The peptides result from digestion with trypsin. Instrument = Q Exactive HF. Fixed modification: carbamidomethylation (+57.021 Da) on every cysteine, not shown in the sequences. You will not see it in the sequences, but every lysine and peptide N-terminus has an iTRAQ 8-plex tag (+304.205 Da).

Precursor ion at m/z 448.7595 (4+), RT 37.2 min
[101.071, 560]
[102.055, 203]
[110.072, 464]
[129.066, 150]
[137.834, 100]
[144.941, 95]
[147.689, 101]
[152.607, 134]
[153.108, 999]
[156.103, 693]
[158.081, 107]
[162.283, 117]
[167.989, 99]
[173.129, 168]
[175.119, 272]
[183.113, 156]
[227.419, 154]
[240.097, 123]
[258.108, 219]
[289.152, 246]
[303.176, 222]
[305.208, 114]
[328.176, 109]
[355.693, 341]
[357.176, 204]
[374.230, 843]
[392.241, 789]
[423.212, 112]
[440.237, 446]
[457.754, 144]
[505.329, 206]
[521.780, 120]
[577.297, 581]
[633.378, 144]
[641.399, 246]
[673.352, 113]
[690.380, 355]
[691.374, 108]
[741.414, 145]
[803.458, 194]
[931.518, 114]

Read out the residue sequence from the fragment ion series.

The neutral mass calculated from the precursor m/z 448.7595 and charge 4+ is 1791.009 Da.

y ions, from the C-terminus, starting at water plus a proton (19.018):
y1 175.119: +156.101 = R
y2 303.176: +128.057 = Q
y3 440.237: +137.061 = H
y4 577.297: +137.060 = H
y5 690.380: +113.083 = L/I
y6 803.458: +113.078 = L/I
y7 931.518: +128.060 = Q
Remainder from the last y ion to MH+: 860.50 = a gap (residues unknown)

The b ladder begins at 1.007 (a proton) and is read from the N-terminus:
b1 392.241: +391.234 = S with the terminal +304.21
b2 505.329: +113.088 = L/I
b3 633.378: +128.049 = Q

Joining the ladders at b 633.378 and y 931.518: 228.13 = tentatively D + L/I, or E + V, order unknown

Partial sequence: SLQ(228.13 Da)QLLHHQR. Leu and Ile weigh the same, so both are written L.

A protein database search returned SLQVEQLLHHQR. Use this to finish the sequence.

228.13 = VE (calculated 228.111)
Total: 1791.006 Da calculated, 1791.009 Da from the precursor.

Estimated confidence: confident
Annotated peaks:
b1+ 392.241
y4+ 577.297
Q immonium 101.071
H immonium 110.072
y3+ 440.237
y5+ 690.380
y1+ 175.119
y4++ 289.152
y2+ 303.176
internal EQ 258.108
b2+ 505.329
internal QVE 357.176
E immonium 102.055
y6+ 803.458
y7-NH3++ 457.754
b3+ 633.378
internal EQ-H2O 240.097
y8-H2O++ 521.780
y7+ 931.518
y5-NH3+ 673.352
y3-NH3+ 423.212